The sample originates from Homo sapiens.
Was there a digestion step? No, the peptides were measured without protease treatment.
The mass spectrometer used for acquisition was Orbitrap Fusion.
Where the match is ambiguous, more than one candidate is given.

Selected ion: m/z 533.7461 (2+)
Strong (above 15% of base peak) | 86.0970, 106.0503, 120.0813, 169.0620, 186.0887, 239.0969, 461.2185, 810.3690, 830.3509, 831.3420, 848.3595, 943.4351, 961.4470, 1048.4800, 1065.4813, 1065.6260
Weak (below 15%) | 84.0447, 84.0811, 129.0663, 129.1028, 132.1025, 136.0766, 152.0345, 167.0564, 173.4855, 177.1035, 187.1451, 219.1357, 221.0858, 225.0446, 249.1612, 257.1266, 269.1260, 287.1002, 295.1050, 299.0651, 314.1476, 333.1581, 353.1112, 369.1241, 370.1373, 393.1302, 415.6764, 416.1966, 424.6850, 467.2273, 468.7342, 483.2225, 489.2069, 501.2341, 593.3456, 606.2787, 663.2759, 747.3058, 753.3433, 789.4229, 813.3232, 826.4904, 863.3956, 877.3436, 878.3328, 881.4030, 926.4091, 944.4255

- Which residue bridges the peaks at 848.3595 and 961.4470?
  Subtraction gives 113.0875, which matches the residue mass of leucine or isoleucine (L/I) (113.0841).

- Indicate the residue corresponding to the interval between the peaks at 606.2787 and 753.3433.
  A residue mass of 147.0684, that of phenylalanine (F), matches the observed gap of 147.0646.

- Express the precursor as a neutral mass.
  Neutral mass = 2 × (m/z − 1.00728) = 1065.478 Da.

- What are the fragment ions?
  106.0503: y1 +S, 219.1357: y2 +L, 606.2787: y6, 753.3433: y7 +F, 810.3690: y8 +G, 881.4030: y9 +A, 186.0887: b2 +GQ, 257.1266: b3 +A, 314.1476: b4 +G, 461.2185: b5 +F, 747.3058: b8 +GND, 848.3595: b9 +T, 961.4470: b10 +L, 863.3956: y9-H2O, 169.0620: b2-NH3, 830.3509: b9-H2O, 831.3420: b9-NH3, 943.4351: b10-H2O, 944.4255: b10-NH3, 129.0663: int. AG, 287.1002: int. GND, 333.1581: int. AGFG, 84.0447: immonium Q-NH3, 86.0970: immonium L/I, 120.0813: immonium F

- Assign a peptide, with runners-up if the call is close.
  GQAGFGNDTLS (prob. 99%)

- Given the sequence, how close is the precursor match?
  The deviation from the calculated m/z of 533.7436 is +4.6 ppm.

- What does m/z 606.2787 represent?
  The signal at m/z 606.2787 corresponds to y6, namely the last 6 residues (GNDTLS), charge 1+.

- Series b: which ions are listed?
  b2, b3, b4, b5, b8, b9 and b10.

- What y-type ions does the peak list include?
  y1, y2, y6, y7, y8 and y9.